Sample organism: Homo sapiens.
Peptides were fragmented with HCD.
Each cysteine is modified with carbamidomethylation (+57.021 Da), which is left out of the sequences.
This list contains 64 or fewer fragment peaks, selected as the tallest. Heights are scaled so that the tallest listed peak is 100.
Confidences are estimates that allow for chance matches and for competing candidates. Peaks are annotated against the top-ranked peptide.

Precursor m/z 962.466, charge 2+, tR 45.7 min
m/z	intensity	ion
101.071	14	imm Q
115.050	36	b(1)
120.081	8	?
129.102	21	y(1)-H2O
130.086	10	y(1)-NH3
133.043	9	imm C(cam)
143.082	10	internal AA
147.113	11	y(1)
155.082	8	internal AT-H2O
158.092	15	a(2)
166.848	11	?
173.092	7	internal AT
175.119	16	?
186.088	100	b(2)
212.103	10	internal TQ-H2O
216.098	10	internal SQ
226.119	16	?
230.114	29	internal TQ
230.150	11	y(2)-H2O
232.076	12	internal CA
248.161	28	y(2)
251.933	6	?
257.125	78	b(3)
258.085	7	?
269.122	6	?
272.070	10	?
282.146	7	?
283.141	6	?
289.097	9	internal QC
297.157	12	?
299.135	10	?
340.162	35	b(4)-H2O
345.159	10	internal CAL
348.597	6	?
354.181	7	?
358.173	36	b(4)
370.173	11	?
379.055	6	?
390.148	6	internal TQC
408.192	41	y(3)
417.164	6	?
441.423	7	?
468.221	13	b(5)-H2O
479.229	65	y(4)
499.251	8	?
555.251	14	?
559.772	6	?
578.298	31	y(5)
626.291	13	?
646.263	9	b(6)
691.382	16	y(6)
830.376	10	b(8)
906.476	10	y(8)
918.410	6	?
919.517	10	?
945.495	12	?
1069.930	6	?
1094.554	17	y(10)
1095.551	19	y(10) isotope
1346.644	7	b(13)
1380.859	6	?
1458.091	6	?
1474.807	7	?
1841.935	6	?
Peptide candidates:
1) (carb)-AAATQCALSTSQLVACTK (0.99)
Calculated monoisotopic mass: 1922.9190 Da; Matched intensity: 74%; Bonds covered: 13 of 17; From protein: Talin-1 (TLN1, Q9Y490); Taxon: Homo sapiens; Neutral mass: 1922.917 Da